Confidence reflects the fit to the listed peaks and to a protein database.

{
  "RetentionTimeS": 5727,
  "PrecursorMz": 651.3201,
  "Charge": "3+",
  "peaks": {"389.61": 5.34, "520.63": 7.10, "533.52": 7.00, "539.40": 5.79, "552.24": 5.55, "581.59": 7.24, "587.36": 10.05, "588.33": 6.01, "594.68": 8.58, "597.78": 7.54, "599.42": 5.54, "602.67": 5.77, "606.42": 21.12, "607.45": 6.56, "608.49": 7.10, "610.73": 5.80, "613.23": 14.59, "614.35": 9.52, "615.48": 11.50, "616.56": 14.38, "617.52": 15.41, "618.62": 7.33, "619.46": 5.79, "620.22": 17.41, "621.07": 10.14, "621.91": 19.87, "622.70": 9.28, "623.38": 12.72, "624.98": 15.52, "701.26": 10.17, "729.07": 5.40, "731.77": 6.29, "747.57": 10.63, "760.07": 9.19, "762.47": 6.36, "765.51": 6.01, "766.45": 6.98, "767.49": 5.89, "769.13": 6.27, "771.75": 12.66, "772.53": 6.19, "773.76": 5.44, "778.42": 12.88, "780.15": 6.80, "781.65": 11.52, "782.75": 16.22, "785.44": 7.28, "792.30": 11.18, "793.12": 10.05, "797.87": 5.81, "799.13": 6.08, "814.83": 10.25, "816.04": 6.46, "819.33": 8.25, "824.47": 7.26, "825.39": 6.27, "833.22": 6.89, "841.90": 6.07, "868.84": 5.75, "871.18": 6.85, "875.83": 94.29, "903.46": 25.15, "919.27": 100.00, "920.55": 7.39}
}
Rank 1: HNPTNTIVYFGRYWSP, 0.80
Observed mass: 1950.938 Da
Labelled peaks: [(552.24, "y(4)"), (594.68, "b(10)++"), (613.23, "b(15)+++"), (701.26, "b(12)++"), (765.51, "y(6)"), (778.42, "b(7)"), (782.75, "b(13)++"), (875.83, "b(14)++"), (919.27, "b(15)++")]

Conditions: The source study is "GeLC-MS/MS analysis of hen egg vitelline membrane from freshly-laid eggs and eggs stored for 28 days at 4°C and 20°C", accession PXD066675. Species: Gallus gallus. Sample details: strain: Lohmann Tradition laying hens; material: egg vitelline membrane; time: 28 days storage; treatment: storage at 20 °C. Protein cleavage by trypsin. Analysis was carried out on LTQ Orbitrap Velos. The fragment scans are low resolution (about ±0.5 m/z).